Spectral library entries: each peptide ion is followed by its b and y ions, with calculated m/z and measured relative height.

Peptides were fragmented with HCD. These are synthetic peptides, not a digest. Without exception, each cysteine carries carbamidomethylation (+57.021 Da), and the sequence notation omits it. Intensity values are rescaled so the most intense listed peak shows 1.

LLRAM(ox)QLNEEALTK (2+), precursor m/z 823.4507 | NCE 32
[
"147.113","0.480" = y1
"248.160","1.000" = y2
"361.245","0.350" = y3
"383.277","0.100" = b3
"432.282","0.250" = y4
"478.771","0.100" = b8++
"543.292","0.380" = b9++
"561.324","0.190" = y5
"601.349","0.090" = b5
"607.814","0.470" = b10++
"643.332","0.280" = b11++
"729.408","0.110" = b6
"804.410","0.120" = y7
"842.492","0.120" = b7
"956.535","0.170" = b8
"1085.577","0.120" = b9
"1214.620","0.250" = b10
"1285.657","0.420" = b11
"1398.741","0.250" = b12
"1499.789","0.110" = b13
]

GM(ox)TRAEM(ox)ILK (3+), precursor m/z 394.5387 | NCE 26
[
"147.113","0.210" = y1
"205.064","0.070" = b2
"231.610","0.040" = b4++
"260.197","0.140" = y2
"306.112","0.010" = b3
"373.281","0.050" = y3
"405.168","0.030" = b7++
"438.752","0.100" = y7++
"489.276","1.000" = y8++
"520.316","0.060" = y4
"562.794","0.040" = y9++
"649.359","0.010" = y5
"662.293","0.030" = b6
"720.396","0.020" = y6
"809.328","0.040" = b7
"922.412","0.010" = b8
]

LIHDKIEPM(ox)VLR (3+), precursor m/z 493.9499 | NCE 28
[
"175.119","0.054" = y1
"227.175","0.125" = b2
"288.203","0.054" = y2
"316.183","0.554" = y5++
"364.234","0.107" = b3
"387.271","0.089" = y3
"425.245","0.107" = b7++
"479.261","0.036" = b4
"501.294","0.054" = y8++
"534.307","0.054" = y4
"547.289","0.018" = b9++
"558.808","0.196" = y9++
"607.356","0.036" = b5
"627.337","1.000" = y10++
"631.360","0.304" = y5
"683.879","0.054" = y11++
"720.440","0.018" = b6
"760.402","0.071" = y6
"849.483","0.071" = b7
"873.486","0.054" = y7
"1001.581","0.036" = y8
"1116.608","0.018" = y9
]

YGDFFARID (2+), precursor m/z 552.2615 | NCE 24
[
"134.045","0.160" = y1
"221.092","0.520" = b2
"247.129","0.160" = y2
"336.119","1.000" = b3
"403.230","0.250" = y3
"429.201","0.090" = b7++
"474.267","0.860" = y4
"483.187","0.170" = b4
"485.743","0.050" = b8++
"621.336","0.970" = y5
"630.256","0.110" = b5
"768.404","0.450" = y6
"857.394","0.080" = b7
"883.431","0.470" = y7
"940.452","0.430" = y8
]

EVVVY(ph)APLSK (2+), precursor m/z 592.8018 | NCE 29
[
"147.113","0.020" = y1
"229.118","0.390" = b2
"234.145","0.080" = y2
"328.187","0.130" = b3
"347.229","0.010" = y3
"427.255","0.010" = b4
"429.212","0.580" = y7++
"444.282","0.290" = y4
"478.746","0.470" = y8++
"515.319","0.220" = y5
"758.348","1.000" = y6
"857.417","0.820" = y7
"956.485","0.630" = y8
]

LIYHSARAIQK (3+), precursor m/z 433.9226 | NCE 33
[
"147.113","0.150" = y1
"227.175","0.130" = b2
"275.171","0.050" = y2
"387.235","0.080" = y7++
"388.255","0.020" = y3
"421.238","0.020" = b7++
"455.764","0.800" = y8++
"456.756","0.070" = b8++
"459.293","0.020" = y4
"513.298","0.020" = b9++
"537.296","0.570" = y9++
"593.838","0.120" = y10++
"615.394","0.030" = y5
"686.431","0.130" = y6
"773.463","1.000" = y7
"910.522","0.140" = y8
"912.505","0.050" = b8
]

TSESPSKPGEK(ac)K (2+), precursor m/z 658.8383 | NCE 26
[
"147.113","0.110" = y1
"189.087","0.230" = b2
"317.218","0.310" = y2
"318.130","0.130" = b3
"405.162","0.240" = b4
"456.761","0.280" = y8++
"500.277","0.590" = y9++
"564.798","0.470" = y10++
"600.335","0.690" = y5
"608.314","0.250" = y11++
"717.341","0.300" = b7
"912.515","1.000" = y8
"999.547","0.260" = y9
"1000.458","0.300" = b10
"1128.589","0.090" = y10
]

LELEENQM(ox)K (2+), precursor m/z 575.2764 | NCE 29
[
"147.113","0.030" = y1
"243.134","1.000" = b2
"294.148","0.070" = y2
"356.218","0.070" = b3
"422.207","0.030" = y3
"454.213","0.160" = y7++
"536.250","0.130" = y4
"665.292","0.320" = y5
"794.335","0.390" = y6
"907.419","0.840" = y7
"1036.462","0.170" = y8
]